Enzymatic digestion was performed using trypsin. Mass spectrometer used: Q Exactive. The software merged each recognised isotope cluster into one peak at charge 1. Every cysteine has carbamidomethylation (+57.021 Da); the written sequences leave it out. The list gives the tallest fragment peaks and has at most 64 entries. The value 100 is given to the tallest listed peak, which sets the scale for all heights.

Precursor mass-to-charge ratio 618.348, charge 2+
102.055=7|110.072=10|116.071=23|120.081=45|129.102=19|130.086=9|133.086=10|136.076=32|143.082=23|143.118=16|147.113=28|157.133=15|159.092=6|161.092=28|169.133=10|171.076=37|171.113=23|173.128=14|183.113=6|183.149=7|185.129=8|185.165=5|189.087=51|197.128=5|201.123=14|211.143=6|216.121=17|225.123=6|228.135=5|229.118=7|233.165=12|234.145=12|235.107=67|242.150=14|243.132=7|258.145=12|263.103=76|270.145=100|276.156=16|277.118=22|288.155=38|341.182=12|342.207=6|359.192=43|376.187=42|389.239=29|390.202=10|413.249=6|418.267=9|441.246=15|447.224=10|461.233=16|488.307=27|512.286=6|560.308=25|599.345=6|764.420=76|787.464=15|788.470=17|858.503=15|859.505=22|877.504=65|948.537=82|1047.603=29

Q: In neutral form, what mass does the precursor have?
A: A neutral mass of 1234.681 Da follows from (m/z − 1.00728) × 2.

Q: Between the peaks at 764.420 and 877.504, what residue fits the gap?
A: Observed difference: 113.084. Matching residue: leucine or isoleucine (L/I). Residue mass: 113.084.

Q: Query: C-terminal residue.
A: K (lysine).

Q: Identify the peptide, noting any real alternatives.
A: STVAIFEVLEK [very strong, 99%]

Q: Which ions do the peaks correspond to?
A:
ion	m/z
E immonium	102.055
F immonium	120.081
y1-H2O+	129.102
y1-NH3+	130.086
int(VA-CO)	143.118
y1+	147.113
int(AI-CO)	157.133
a2+	161.092
b2-H2O+	171.076
int(VA)	171.113
int(TV-CO)	173.128
int(TV-H2O)	183.113
int(AI)	185.129
b2+	189.087
int(TV)	201.123
int(LE-H2O)	225.123
int(EV)	229.118
int(LE)	243.132
y2-H2O+	258.145
b3-H2O+	270.145
y2+	276.156
int(FE)	277.118
b3+	288.155
b4-H2O+	341.182
b4+	359.192
int(FEV)	376.187
y3+	389.239
int(IFE)	390.202
y4+	488.307
y5-H2O+	599.345
y6+	764.420
y7+	877.504
y8+	948.537
y9+	1047.603